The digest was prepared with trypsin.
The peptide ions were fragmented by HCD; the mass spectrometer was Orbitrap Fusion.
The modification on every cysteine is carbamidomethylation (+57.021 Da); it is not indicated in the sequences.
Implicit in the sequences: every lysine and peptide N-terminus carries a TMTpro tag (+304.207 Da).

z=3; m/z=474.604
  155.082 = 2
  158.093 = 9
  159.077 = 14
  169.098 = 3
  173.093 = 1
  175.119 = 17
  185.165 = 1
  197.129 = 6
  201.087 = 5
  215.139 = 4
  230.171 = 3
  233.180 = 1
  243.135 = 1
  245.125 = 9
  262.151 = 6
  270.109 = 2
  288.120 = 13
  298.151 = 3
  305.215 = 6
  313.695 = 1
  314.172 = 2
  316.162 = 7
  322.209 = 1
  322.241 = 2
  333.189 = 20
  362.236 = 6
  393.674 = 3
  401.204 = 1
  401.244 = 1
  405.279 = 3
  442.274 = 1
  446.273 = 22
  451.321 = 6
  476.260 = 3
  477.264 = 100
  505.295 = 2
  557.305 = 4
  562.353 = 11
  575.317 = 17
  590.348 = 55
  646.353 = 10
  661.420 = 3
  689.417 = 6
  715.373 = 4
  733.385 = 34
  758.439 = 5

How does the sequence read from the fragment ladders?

Precursor m/z 474.604 at 3+ works out to 1420.790 Da neutral mass.

In the y series, reading runs from the C-terminus and begins at water plus a proton (19.018):
y1 175.119: +156.101 = R
y2 262.151: +87.032 = S
y3 333.189: +71.038 = A
y4 446.273: +113.084 = L/I
y5 575.317: +129.044 = E
y6 646.353: +71.036 = A
y7 733.385: +87.032 = S
Subtracting the last y ion from MH+: 688.41 = a stretch of undetermined residues

Starting from a proton (1.007), the b series reads from the N-terminus:
b1 362.236: +361.229 = G with the terminal +304.21
b2 477.264: +115.028 = D
b3 590.348: +113.084 = L/I
b4 689.417: +99.069 = V

Answer: the peptide is GDLVSAEIASR, with calculated mass 1420.785 Da. The masses do not tell L from I, so that choice is not read from the ladders.

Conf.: 99%
What each peak is:
158.093  y1-NH3
159.077  SA internal
173.093  AE-CO internal
175.119  y1
201.087  AE internal
215.139  EI-CO internal
243.135  EI internal
245.125  y2-NH3
262.151  y2
270.109  SAE-H2O internal
288.120  SAE internal
305.215  tag ion
314.172  AEI internal
316.162  y3-NH3
333.189  y3
362.236  b1
401.204  SAEI internal
446.273  y4
477.264  b2
557.305  y5-H2O
562.353  a3
575.317  y5
590.348  b3
646.353  y6
661.420  a4
689.417  b4
715.373  y7-H2O
733.385  y7
758.439  b5-H2O